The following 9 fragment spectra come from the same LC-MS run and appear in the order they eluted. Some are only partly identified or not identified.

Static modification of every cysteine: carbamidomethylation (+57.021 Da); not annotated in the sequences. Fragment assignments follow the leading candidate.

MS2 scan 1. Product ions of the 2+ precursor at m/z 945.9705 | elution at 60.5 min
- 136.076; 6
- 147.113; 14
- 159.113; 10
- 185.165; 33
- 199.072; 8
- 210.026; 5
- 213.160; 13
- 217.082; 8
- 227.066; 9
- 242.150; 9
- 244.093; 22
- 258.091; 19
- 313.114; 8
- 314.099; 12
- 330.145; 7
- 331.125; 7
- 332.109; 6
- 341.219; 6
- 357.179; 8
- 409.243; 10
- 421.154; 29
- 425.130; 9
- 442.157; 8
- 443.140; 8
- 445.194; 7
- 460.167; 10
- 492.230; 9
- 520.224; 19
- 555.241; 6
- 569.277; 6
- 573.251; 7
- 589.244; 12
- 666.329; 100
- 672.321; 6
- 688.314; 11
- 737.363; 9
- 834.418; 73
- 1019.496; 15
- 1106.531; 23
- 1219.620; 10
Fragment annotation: none
Sequences that fit: none found

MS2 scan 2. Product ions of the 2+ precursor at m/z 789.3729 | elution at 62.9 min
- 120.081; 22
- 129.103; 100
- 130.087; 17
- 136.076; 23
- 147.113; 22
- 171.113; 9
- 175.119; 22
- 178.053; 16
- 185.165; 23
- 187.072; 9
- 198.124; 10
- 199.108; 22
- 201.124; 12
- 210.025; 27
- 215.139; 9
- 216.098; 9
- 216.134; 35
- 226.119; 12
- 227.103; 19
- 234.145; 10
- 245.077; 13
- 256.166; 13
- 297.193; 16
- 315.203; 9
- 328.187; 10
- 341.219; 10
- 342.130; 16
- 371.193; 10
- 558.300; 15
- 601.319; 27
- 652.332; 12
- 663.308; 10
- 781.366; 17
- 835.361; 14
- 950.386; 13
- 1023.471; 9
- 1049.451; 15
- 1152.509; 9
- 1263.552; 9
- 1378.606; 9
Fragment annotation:
120.081	imm F
175.119	y(1)
781.366	y(6)
1263.552	y(10)-H2O
1152.509	y(9)
1378.606	y(11)
1023.471	y(8)
Sequences that fit:
* VVPEENQGEICFR at M+1 (80%)
* anything else (20%)

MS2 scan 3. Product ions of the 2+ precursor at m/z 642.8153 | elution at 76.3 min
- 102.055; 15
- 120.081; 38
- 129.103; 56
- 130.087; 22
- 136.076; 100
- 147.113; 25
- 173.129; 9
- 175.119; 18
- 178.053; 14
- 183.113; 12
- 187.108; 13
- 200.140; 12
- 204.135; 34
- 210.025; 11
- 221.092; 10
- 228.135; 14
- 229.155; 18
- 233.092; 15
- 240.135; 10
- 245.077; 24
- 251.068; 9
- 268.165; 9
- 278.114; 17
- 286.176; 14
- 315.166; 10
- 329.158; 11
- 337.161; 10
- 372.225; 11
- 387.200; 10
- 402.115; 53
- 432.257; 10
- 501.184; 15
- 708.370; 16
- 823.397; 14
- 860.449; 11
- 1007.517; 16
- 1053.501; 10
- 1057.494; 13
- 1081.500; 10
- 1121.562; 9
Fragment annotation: none
Sequences that fit: no reliable match

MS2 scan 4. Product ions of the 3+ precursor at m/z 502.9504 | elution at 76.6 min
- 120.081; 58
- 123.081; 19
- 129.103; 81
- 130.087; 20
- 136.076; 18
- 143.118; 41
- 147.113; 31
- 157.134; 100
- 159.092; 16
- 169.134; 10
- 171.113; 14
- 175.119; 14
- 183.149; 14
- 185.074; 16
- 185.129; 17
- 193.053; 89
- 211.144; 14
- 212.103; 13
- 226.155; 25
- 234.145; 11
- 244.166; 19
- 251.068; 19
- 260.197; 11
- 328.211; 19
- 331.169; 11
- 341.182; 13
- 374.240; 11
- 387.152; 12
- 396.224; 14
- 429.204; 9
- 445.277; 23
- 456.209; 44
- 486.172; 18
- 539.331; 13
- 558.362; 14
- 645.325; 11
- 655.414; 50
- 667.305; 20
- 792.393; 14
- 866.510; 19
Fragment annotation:
157.134	a(2)
129.103	y(1)-H2O
655.414	y(6)
456.209	internal PKDD
147.113	y(1)
445.277	y(4)
130.087	y(1)-NH3
667.305	internal PKDDPN
328.211	y(6)(2+)
866.510	y(8)
185.129	b(2)
396.224	internal NPLA
558.362	y(5)
341.182	internal PKD
374.240	y(3)
260.197	y(2)
Sequences that fit:
* AIPKDDPNPLANLK at M+1 (99%)
Monoisotopic mass: 1504.8249 Da

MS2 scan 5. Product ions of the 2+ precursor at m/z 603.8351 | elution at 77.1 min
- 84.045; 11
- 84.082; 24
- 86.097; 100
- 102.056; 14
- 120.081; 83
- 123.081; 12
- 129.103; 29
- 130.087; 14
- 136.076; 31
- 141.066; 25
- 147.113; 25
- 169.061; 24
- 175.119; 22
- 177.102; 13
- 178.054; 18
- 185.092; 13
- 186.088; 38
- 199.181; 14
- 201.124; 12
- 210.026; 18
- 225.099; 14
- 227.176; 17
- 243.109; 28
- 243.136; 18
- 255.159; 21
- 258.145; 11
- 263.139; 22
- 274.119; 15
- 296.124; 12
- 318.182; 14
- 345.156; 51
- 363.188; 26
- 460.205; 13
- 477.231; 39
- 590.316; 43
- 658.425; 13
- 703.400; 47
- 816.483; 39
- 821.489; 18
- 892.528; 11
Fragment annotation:
86.097	imm L/I
120.081	imm F
703.400	y(6)
590.316	y(5)
816.483	y(7)
477.231	y(4)
186.088	b(2)
129.103	y(1)-H2O
243.109	b(3)
363.188	y(3)
147.113	y(1)
169.061	b(2)-NH3
84.082	imm K-NH3
227.176	internal LL
318.182	internal GFL
130.087	y(1)-NH3
225.099	b(3)-H2O
199.181	internal LL-CO
102.056	imm E
460.205	y(4)-NH3
84.045	imm E-H2O
258.145	y(2)-H2O
Sequences that fit:
* ANGFLLLNSEK at M+1 (99%)
Monoisotopic mass: 1204.6452 Da

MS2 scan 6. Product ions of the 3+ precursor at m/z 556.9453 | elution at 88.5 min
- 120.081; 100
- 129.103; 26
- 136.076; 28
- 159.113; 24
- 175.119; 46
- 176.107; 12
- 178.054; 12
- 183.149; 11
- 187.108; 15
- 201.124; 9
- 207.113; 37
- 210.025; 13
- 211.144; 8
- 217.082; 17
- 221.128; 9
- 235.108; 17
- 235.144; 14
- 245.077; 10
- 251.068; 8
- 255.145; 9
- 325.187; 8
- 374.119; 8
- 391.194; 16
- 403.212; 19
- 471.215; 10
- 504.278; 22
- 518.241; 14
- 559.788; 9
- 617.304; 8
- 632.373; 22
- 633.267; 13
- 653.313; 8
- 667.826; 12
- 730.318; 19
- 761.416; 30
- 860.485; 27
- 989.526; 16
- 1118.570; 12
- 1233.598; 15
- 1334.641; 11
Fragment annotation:
120.081	imm F
175.119	y(1)
207.113	internal SF-CO
761.416	y(6)
860.485	y(7)
159.113	a(2)
504.278	y(4)
632.373	y(5)
235.108	internal SF
217.082	internal TN(+0.98)
989.526	y(8)
391.194	y(3)
187.108	b(2)
1233.598	y(10)
667.826	y(11)(2+)
1118.570	y(9)
1334.641	y(11)
245.077	internal N(+0.98)E
559.788	y(9)(2+)
374.119	internal N(+0.98)EE
617.304	y(10)(2+)
Sequences that fit:
* VSFTN(+0.98)EEVEKLTDR at M+1 (90%)
Monoisotopic mass: 1666.8050 Da

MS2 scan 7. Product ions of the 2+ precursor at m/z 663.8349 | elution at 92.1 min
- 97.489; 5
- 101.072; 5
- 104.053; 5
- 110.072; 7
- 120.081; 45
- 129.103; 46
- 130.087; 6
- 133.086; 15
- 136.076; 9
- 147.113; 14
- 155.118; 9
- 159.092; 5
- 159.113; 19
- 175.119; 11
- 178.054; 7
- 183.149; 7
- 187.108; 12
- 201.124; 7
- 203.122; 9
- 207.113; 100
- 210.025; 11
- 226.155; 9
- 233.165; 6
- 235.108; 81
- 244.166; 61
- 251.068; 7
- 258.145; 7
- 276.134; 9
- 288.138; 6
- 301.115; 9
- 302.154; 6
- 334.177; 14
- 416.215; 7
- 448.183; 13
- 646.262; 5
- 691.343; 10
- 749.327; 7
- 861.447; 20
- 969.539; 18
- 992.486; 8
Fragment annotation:
207.113	a(2)
235.108	b(2)
244.166	y(2)
129.103	y(1)-H2O
120.081	imm F
861.447	y(8)
147.113	y(1)
334.177	b(3)
448.183	internal FQGD
691.343	y(6)
301.115	internal QGD
226.155	y(2)-H2O
276.134	internal FQ
992.486	y(9)
416.215	y(4)
130.087	y(1)-NH3
302.154	internal MGL
288.138	internal VMG
104.053	imm M
101.072	imm Q
Sequences that fit:
* SFVMGLFQGDPK at M+1 (99%)
Monoisotopic mass: 1324.6486 Da

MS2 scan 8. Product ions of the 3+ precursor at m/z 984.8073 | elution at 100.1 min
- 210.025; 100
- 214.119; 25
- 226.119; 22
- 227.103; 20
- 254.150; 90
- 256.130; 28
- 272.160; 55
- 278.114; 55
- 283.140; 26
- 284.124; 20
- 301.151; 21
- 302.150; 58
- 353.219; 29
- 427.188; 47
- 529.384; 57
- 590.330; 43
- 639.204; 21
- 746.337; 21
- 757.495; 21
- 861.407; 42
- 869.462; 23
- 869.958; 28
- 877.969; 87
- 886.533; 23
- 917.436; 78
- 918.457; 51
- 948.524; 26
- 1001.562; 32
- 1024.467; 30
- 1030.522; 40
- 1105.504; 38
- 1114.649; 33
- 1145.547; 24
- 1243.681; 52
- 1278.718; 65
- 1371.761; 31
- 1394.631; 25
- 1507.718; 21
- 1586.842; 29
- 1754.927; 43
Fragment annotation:
254.150	b(3)-H2O
917.436	y(7)
272.160	b(3)
590.330	y(4)
1030.522	y(8)
1105.504	y(19)(2+)
353.219	b(4)-H2O
283.140	internal VNS-H2O
1394.631	b(26)-NH3(2+)
1145.547	y(9)
301.151	internal VNS
Sequences that fit:
* GITVNSVAP(+15.99)GFIDTDMTADLPDDWKEK at M+1 (35%)
* GITVNSVAPGFIDTDM(+15.99)TADLPDDWKEK at M+1 (25%)
* anything else (40%)

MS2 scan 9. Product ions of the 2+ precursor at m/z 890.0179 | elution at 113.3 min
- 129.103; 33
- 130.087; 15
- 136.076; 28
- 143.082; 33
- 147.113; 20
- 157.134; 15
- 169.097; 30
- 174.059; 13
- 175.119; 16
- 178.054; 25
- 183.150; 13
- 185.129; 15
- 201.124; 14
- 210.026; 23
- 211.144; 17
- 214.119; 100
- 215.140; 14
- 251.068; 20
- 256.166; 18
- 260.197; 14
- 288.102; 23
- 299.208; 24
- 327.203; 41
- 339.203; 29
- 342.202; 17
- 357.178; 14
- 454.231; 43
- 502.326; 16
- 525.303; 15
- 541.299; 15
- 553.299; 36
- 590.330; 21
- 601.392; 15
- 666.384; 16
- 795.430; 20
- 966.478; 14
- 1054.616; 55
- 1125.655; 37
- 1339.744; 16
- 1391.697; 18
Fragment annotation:
214.119	b(3)
1054.616	y(9)
454.231	internal PLQD
327.203	b(4)
1125.655	y(10)
553.299	internal PLQDV
129.103	y(1)-H2O
143.082	b(2)
339.203	internal PLQ
299.208	a(4)
147.113	y(1)
256.166	internal AAL
342.202	internal LLD
666.384	internal PLQDVI
502.326	y(4)
1339.744	y(12)
130.087	y(1)-NH3
601.392	y(5)
357.178	internal LQD
Sequences that fit:
* AAALLDVAPLQDVIE(+14.02)VK (55%)
* anything else (45%)

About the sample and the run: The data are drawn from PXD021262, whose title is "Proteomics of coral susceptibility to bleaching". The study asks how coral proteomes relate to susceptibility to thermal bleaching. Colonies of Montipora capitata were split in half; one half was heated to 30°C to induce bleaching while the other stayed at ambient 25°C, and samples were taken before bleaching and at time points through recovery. Recorded for this sample: organism: Montipora capitata; material: coral tissue and skeletal matrix. Enzyme: trypsin. Run on Q Exactive, fragmented with HCD.